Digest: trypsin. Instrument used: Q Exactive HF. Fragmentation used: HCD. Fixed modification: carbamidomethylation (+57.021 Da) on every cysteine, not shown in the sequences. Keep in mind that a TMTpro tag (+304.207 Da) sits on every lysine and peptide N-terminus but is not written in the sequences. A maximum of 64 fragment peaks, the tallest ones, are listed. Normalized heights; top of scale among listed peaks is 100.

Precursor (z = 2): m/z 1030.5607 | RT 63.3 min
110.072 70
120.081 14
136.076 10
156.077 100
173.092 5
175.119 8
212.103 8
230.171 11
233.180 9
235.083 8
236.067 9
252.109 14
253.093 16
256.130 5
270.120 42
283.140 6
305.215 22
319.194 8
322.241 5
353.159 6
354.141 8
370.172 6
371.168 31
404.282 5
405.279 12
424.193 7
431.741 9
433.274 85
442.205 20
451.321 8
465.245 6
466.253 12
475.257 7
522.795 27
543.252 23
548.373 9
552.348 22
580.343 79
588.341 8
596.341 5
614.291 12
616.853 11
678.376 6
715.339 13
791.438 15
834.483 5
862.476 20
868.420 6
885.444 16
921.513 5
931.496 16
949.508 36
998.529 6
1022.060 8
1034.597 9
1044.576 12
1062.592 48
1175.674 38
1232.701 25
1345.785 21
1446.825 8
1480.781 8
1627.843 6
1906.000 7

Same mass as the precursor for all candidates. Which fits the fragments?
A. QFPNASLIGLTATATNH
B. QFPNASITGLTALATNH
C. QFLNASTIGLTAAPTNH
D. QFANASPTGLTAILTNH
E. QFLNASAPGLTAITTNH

Answer: A
How many b and y ions match? 21 for A, 13 for B, 7 for C, 7 for D and 7 for E.

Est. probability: 99%
Peak assignments:
y1 156.077
b1 433.274
b2 580.343
imm(H) 110.072
b7 1062.592
y2 270.120
b8 1175.674
b6 949.508
y3 371.168
b9 1232.701
y5 543.252
a2 552.348
tag ion 305.215
b10 1345.785
y4 442.205
b5 862.476
b6-H2O 931.496
y9 885.444
y2-NH3 253.093
b4 791.438
y2-H2O 252.109
imm(F) 120.081
y7 715.339
b7-H2O 1044.576
y6 614.291
a1 405.279
a7 1034.597
b11 1446.825
int(PN) 212.103
y3-NH3 354.141
y15 1480.781
y4-H2O 424.193
int(PNAS) 370.172
y16 1627.843
y3-H2O 353.159
y10 998.529
int(PNA) 283.140
y9-NH3 868.420
a5 834.483
int(TA) 173.092
int(PNASLI) 596.341
a6 921.513